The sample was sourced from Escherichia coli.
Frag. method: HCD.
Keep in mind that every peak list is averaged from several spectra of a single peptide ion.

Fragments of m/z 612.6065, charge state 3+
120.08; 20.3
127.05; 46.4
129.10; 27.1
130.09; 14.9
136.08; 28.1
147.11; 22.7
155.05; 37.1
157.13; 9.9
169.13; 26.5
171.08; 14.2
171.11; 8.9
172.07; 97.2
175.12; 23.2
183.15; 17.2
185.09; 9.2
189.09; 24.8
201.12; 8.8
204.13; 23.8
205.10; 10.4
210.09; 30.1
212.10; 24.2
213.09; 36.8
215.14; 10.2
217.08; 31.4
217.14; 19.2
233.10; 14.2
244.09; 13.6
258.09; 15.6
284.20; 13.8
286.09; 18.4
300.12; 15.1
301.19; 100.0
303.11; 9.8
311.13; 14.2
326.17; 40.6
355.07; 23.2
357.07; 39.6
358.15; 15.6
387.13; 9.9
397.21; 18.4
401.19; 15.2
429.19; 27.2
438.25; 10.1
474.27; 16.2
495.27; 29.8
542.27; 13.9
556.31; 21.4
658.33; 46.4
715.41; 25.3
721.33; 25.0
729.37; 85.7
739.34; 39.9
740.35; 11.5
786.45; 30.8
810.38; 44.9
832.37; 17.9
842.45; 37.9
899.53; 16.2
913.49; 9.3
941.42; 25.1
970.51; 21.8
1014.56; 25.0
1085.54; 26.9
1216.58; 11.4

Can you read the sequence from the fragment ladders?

The neutral mass calculated from the precursor m/z 612.6065 and charge 3+ is 1834.798 Da.

The y ladder begins at 19.018 (water plus a proton) and is read from the C-terminus:
y1 147.11: +128.09 = K
y2 204.13: +57.02 = G
y3 301.19: +97.06 = P
y4 438.25: +137.06 = H
y5 495.27: +57.02 = G
y6 658.33: +163.06 = Y
y7 729.37: +71.04 = A
y8 842.45: +113.08 = L/I
y9 913.49: +71.04 = A
y10 970.51: +57.02 = G
y11 1085.54: +115.03 = D
y12 1216.58: +131.04 = M
From the last y ion to the intact peptide (MH+): 619.22 = a gap (residues unknown)

b series from the N-terminal end, starting value H+ (1.007):
b2 172.07: +171.06 = a mass that would fit G + N
b3 303.11: +131.04 = M

Joining the ladders at b 303.11 and y 1216.58: 317.12 = a mass that would fit M + W

From these steps alone: {171.06}M{317.12}MDGALAYGHPGK. Any L could be I.

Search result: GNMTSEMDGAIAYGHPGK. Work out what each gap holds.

GN accounts for the 171.06 gap (calc. 171.064).
TSE accounts for the 317.12 gap (calc. 317.122).
Whole peptide: calculated 1834.798 Da, measured 1834.798.

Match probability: 0.99
Annotation:
147.11  y(1)
204.13  y(2)
301.19  y(3)
438.25  y(4)
495.27  y(5)
658.33  y(6)
729.37  y(7)
842.45  y(8)
913.49  y(9)
970.51  y(10)
1085.54  y(11)
1216.58  y(12)
172.07  b(2)
303.11  b(3)
129.10  y(1)-H2O
130.09  y(1)-NH3
155.05  b(2)-NH3
286.09  b(3)-NH3
387.13  b(4)-NH3
244.09  int. DGA
358.15  int. YGH
429.19  int. AYGH
136.08  immonium Y